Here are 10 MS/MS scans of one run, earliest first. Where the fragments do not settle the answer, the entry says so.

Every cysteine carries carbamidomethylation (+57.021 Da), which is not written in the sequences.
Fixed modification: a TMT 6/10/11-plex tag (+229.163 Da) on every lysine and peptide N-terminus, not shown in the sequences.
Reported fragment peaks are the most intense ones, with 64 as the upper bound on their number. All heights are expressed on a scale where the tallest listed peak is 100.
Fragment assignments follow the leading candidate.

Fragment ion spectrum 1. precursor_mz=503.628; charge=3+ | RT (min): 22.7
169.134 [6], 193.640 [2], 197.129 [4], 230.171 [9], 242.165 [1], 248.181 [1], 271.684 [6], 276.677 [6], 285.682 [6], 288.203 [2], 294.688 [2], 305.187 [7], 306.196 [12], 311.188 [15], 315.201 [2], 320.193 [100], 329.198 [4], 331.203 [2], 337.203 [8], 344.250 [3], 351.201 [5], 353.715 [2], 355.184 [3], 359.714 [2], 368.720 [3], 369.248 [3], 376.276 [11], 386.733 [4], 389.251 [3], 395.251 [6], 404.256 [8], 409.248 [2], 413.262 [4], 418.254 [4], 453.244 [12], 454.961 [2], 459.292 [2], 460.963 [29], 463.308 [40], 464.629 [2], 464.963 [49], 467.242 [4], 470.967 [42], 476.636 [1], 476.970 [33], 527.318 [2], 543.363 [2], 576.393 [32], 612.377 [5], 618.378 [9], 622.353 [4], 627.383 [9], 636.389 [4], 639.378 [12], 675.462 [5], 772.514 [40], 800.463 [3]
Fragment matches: [(169.134, "internal PV-CO"), (193.640, "b(1) 2+"), (197.129, "internal PV"), (230.171, "tag ion"), (242.165, "b(2) 2+"), (276.677, "b(3)-H2O 2+"), (285.682, "b(3) 2+"), (320.193, "b(4)-H3PO4 2+"), (368.720, "b(5)-H3PO4 2+"), (376.276, "y(1)"), (418.254, "b(6)-H3PO4 2+"), (463.308, "y(2)"), (467.242, "b(6) 2+"), (470.967, "parent-H3PO4 3+"), (576.393, "y(3)"), (639.378, "b(4)-H3PO4"), (675.462, "y(4)"), (772.514, "y(5)")]
Potential peptides: {"RPSS[Phospho]PVISK": 0.85, "RPS[Phospho]SPVISK": 0.15}
Too few site-determining ions to place the modification firmly.

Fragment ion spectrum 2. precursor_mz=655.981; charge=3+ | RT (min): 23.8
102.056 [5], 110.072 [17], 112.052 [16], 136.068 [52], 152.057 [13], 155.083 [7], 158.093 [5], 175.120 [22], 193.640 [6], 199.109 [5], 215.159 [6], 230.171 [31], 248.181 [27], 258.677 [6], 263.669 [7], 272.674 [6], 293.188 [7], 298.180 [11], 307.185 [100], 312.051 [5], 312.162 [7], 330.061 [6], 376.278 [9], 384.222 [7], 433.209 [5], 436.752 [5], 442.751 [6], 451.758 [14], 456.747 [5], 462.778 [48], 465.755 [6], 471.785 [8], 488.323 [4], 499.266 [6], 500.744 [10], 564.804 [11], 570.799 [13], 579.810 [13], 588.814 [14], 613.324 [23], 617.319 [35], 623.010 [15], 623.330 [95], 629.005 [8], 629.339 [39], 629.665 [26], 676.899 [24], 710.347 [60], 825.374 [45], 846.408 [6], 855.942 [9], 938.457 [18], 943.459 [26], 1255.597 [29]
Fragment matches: [(155.083, "internal PG"), (158.093, "y(1)-NH3"), (175.120, "y(1)"), (193.640, "b(1) 2+"), (199.109, "internal PT"), (230.171, "tag ion"), (263.669, "b(3)-H2O 2+"), (272.674, "b(3) 2+"), (307.185, "b(4)-H3PO4 2+"), (312.162, "y(5) 2+"), (384.222, "b(6)-H3PO4 2+"), (433.209, "b(6) 2+"), (465.755, "b(7)-H3PO4 2+"), (579.810, "b(9)-H3PO4 2+"), (710.347, "y(6)"), (825.374, "y(7)"), (938.457, "y(8)"), (1255.597, "y(11)")]
Potential peptides: {"RASS[Phospho]PGYIDSPTYSR": 0.90, "RAS[Phospho]SPGYIDSPTYSR": 0.10}
Too few site-determining ions to place the modification firmly.

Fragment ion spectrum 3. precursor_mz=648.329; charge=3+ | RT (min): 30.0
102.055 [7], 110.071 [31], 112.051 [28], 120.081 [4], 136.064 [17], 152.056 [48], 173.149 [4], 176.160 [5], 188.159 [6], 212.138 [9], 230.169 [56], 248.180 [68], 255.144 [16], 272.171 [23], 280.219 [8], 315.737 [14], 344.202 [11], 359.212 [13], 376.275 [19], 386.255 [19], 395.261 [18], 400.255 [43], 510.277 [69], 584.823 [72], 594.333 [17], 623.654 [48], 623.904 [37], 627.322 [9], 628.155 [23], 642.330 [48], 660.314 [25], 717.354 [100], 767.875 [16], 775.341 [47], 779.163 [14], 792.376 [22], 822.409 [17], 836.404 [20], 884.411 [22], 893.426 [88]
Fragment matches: [(102.055, "imm E"), (110.071, "imm H"), (230.169, "tag ion"), (255.144, "y(2)-NH3"), (272.171, "y(2)"), (359.212, "b(1)"), (510.277, "y(4)"), (584.823, "y(7) 2+"), (642.330, "y(8) 2+"), (660.314, "b(3)"), (717.354, "b(7) 2+"), (767.875, "b(8) 2+"), (775.341, "b(4)"), (836.404, "b(9) 2+")]
Potential peptides: {"EWDDWKDTHPR": 0.99}

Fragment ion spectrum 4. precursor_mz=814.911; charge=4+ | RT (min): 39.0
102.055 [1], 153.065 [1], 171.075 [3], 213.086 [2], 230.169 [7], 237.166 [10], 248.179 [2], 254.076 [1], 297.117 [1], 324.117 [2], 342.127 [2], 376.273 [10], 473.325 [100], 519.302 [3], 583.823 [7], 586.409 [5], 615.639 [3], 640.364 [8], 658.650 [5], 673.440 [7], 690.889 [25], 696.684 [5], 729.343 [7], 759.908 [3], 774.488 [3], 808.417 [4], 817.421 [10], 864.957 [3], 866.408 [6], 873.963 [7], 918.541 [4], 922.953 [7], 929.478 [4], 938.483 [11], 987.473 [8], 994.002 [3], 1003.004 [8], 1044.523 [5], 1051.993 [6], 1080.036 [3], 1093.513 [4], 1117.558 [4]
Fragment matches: [(102.055, "imm E"), (230.169, "tag ion"), (237.166, "y(2) 2+"), (376.273, "y(1)"), (473.325, "y(2)"), (519.302, "b(5) 2+"), (583.823, "b(6) 2+"), (586.409, "y(3)"), (640.364, "b(7) 2+"), (673.440, "y(4)"), (774.488, "y(5)"), (918.541, "y(7)")]
Potential peptides: {"SFSKEELM[Oxidation]SS[Phospho]DLEETAGSTSIPK": 0.35, "SFSKEELM[Oxidation]S[Phospho]SDLEETAGSTSIPK": 0.30, "SFSKEELM[Oxidation]SSDLEET[Phospho]AGSTSIPK": 0.20}
Too few site-determining ions to place the modification firmly.

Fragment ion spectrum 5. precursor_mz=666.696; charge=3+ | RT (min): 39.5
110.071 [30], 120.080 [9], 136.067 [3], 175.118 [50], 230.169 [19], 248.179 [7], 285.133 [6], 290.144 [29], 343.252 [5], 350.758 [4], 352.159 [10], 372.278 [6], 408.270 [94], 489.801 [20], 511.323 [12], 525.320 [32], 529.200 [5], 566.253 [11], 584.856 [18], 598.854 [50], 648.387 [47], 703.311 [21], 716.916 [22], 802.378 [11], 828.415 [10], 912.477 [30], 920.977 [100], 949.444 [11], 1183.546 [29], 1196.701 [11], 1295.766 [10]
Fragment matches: [(110.071, "imm H"), (120.080, "imm F"), (175.118, "y(1)"), (230.169, "tag ion"), (285.133, "internal HF"), (290.144, "y(2)"), (343.252, "b(1)"), (350.758, "b(2) 2+"), (352.159, "y(5) 2+"), (408.270, "b(3) 2+"), (489.801, "b(4) 2+"), (525.320, "b(5) 2+"), (529.200, "internal HFED"), (566.253, "y(4)"), (598.854, "b(6) 2+"), (648.387, "b(7) 2+"), (703.311, "y(5)"), (716.916, "b(8) 2+"), (802.378, "y(6)"), (828.415, "y(11) 2+"), (912.477, "b(11) 2+"), (949.444, "y(7)"), (1183.546, "y(9)"), (1196.701, "b(6)"), (1295.766, "b(7)")]
Potential peptides: {"LKDYAFVHFEDR": 0.99}

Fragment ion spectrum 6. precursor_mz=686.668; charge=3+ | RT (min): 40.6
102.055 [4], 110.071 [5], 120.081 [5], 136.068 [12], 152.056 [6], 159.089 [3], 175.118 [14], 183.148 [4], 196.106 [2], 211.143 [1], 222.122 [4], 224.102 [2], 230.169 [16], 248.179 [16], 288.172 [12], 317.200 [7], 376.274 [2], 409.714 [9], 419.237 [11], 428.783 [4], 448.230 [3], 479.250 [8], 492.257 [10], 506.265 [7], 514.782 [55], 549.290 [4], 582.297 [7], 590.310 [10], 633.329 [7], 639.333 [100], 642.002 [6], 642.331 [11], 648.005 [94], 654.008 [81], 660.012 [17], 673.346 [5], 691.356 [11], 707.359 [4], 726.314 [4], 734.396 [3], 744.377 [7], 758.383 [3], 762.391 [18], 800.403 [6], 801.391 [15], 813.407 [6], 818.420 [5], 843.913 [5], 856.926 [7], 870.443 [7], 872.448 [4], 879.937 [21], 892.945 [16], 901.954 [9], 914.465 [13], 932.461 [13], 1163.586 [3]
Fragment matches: [(102.055, "imm E"), (120.081, "imm F"), (159.089, "imm W"), (175.118, "y(1)"), (230.169, "tag ion"), (288.172, "y(4) 2+"), (317.200, "b(1)"), (409.714, "y(7) 2+"), (419.237, "y(3)"), (506.265, "y(9)-NH3 2+"), (514.782, "y(9) 2+"), (549.290, "y(10)-H3PO4 2+"), (590.310, "b(3)"), (654.008, "parent-H3PO4 3+"), (673.346, "b(4)-H2O"), (691.356, "b(4)"), (734.396, "a(5)"), (744.377, "b(5)-H2O"), (762.391, "b(5)"), (800.403, "y(7)-H2O"), (801.391, "y(7)-NH3"), (818.420, "y(7)"), (932.461, "b(7)-H3PO4")]
Potential peptides: {"SWSTATS[Phospho]PLGGERPFR": 0.98}

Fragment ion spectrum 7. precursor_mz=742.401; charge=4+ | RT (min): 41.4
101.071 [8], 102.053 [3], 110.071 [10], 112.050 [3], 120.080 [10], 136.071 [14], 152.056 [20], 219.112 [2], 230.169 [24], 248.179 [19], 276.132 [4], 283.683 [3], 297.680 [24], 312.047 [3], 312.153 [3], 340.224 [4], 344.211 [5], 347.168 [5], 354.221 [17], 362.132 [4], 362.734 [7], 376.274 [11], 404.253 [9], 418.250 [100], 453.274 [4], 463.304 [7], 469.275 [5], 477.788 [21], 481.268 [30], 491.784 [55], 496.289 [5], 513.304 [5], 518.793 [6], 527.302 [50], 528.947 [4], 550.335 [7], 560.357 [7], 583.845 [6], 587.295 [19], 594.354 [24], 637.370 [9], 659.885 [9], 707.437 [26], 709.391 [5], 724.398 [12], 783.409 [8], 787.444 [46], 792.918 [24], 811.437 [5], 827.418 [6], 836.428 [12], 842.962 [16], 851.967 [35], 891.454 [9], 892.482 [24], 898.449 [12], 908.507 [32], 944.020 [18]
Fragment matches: [(101.071, "imm Q"), (102.053, "imm E"), (110.071, "imm H"), (120.080, "imm F"), (219.112, "internal FA"), (230.169, "tag ion"), (276.132, "internal QF"), (297.680, "b(3) 2+"), (344.211, "b(1)"), (347.168, "internal QFA"), (354.221, "b(4) 2+"), (376.274, "y(1)"), (418.250, "b(5) 2+"), (453.274, "a(2)"), (463.304, "y(2)"), (481.268, "b(2)"), (491.784, "b(6) 2+"), (518.793, "b(7)-NH3 2+"), (527.302, "b(7) 2+"), (528.947, "y(11) 3+"), (550.335, "y(3)"), (583.845, "b(8) 2+"), (594.354, "b(3)"), (637.370, "y(4)"), (659.885, "y(9)-H3PO4 2+"), (707.437, "b(4)"), (724.398, "y(5)"), (787.444, "y(12)-H3PO4 2+"), (792.918, "y(11) 2+"), (836.428, "y(12) 2+"), (851.967, "y(13)-H3PO4 2+"), (892.482, "y(7)"), (908.507, "y(14)-H3PO4 2+"), (944.020, "y(15)-H3PO4 2+")]
Potential peptides: {"NHLLQFALESPAKS[Phospho]PASSSSK": 0.98}

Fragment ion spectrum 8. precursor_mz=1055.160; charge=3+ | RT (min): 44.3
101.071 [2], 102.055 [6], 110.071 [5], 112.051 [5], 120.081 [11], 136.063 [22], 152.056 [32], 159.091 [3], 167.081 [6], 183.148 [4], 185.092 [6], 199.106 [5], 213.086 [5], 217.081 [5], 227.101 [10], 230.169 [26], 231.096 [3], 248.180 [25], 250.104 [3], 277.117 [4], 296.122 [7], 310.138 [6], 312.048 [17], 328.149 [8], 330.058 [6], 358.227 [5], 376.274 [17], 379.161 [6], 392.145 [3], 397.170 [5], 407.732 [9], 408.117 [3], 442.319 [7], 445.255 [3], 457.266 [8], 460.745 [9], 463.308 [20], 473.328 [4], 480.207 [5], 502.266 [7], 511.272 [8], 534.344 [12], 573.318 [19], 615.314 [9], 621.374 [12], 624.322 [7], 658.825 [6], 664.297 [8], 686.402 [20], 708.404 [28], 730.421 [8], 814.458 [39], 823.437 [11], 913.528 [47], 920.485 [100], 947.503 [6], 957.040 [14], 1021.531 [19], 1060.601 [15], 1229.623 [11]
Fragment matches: [(101.071, "imm Q"), (102.055, "imm E"), (120.081, "imm F"), (185.092, "internal PD-CO"), (199.106, "internal TP"), (213.086, "internal PD"), (217.081, "internal DT"), (227.101, "internal PE"), (230.169, "tag ion"), (231.096, "internal ET"), (277.117, "internal FE"), (310.138, "internal PET-H2O"), (328.149, "internal PET"), (358.227, "b(1)"), (376.274, "y(1)"), (392.145, "internal FED"), (445.255, "b(2)"), (460.745, "y(7) 2+"), (463.308, "y(2)"), (502.266, "y(8)-H2O 2+"), (511.272, "y(8) 2+"), (534.344, "y(3)"), (573.318, "b(3)"), (615.314, "y(10)-H2O 2+"), (621.374, "y(4)"), (624.322, "y(10) 2+"), (658.825, "y(11)-H3PO4 2+"), (686.402, "b(4)"), (708.404, "y(5)"), (814.458, "b(5)"), (823.437, "y(6)"), (913.528, "b(6)"), (920.485, "y(7)"), (1021.531, "y(8)"), (1060.601, "b(7)"), (1229.623, "y(10)-H2O")]
Potential peptides: {"QSQIQVFEDGADTTS[Phospho]PETPDSSASK": 0.65, "QSQIQVFEDGADTTSPET[Phospho]PDSSASK": 0.25}
Too few site-determining ions to place the modification firmly.

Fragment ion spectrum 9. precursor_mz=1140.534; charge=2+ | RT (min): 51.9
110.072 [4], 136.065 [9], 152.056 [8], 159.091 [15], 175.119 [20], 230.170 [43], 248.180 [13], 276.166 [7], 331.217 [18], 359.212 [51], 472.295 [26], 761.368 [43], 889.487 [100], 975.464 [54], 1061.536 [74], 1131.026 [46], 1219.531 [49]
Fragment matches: [(159.091, "imm W"), (175.119, "y(1)"), (230.170, "tag ion"), (276.166, "y(2)"), (331.217, "a(1)"), (359.212, "b(1)"), (472.295, "b(2)"), (761.368, "b(4)"), (889.487, "y(7)"), (975.464, "b(6)"), (1061.536, "y(9)"), (1219.531, "b(8)")]
Potential peptides: {"ELCEVDEDGDSWLQVTR": 0.99}

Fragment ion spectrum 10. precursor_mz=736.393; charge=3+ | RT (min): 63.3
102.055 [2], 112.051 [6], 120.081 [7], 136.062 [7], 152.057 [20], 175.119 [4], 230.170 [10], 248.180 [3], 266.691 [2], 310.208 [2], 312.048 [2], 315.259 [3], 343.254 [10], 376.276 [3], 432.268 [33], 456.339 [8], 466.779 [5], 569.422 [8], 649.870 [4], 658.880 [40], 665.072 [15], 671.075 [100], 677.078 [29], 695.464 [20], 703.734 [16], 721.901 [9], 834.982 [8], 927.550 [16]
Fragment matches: [(120.081, "imm F"), (175.119, "y(1)"), (230.170, "tag ion"), (266.691, "y(2) 2+"), (310.208, "y(3) 2+"), (315.259, "a(1)"), (343.254, "b(1)"), (432.268, "y(5) 2+"), (456.339, "b(2)"), (466.779, "y(6)-H3PO4 2+"), (569.422, "b(3)"), (658.880, "y(10)-H3PO4 2+"), (695.464, "b(5)-H3PO4"), (703.734, "parent-H3PO4 3+")]
Potential peptides: {"LLLGS[Phospho]PSSLS[Phospho]PFSKR": 0.85}

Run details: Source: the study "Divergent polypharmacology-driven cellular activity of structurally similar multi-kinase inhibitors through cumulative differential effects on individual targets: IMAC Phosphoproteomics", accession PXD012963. The biological material was derived from Homo sapiens. The study compares two structurally related multi-kinase inhibitors, foretinib and cabozantinib, in lung cancer cells to explain their different anticancer activity. This dataset holds IMAC phosphoproteomics of H1155 cells treated with either drug or DMSO in duplicate, with all six samples combined in one TMT 6-plex pool and split into fractions. Protein cleavage by trypsin. Instrument | Q Exactive.